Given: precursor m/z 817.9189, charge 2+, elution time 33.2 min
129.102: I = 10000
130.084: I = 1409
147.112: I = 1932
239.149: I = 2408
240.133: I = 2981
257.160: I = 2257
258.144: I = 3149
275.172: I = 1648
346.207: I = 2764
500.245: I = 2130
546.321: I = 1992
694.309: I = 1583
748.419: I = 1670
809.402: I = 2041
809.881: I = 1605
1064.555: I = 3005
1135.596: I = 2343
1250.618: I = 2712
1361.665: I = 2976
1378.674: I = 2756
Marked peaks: 147.112 (y_1 +K), 275.172 (y_2 +Q), 346.207 (y_3 +A), 546.321 (y_5 +SL), 748.419 (y_7 +TT), 1064.555 (y_10 +TSQ), 1135.596 (y_11 +A), 1250.618 (y_12 +D), 1378.674 (y_13 +Q), 257.160 (b_2 +KQ), 500.245 (b_4 +QD), 129.102 (y_1-H2O), 130.084 (y_1-NH3), 258.144 (y_2-NH3), 239.149 (b_2-H2O), 240.133 (b_2-NH3), 809.402 (p-NH3^2)
ID: KQQDATSQTTSLAQK
Match probability: 99%
Competing matches: nothing close
Modified residues: none
Calculated monoisotopic mass: 1633.8271 Da
Error: -2.4 ppm
Backbone bonds with an ion: 9 of 14
Organism: Saccharomyces cerevisiae
Observed mass: 1633.823 Da
Residues whose order the peaks leave open: K1-Q2, T6-Q8, S11-L12

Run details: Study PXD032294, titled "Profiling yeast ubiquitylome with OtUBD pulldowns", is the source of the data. The sample originates from Saccharomyces cerevisiae. Conditions of this sample: material: whole cell lysate, affinity pulldown eluate; medium: YPD; time: mid-exponential phase. The proteins had been digested by trypsin. The instrument in this experiment was Q Exactive.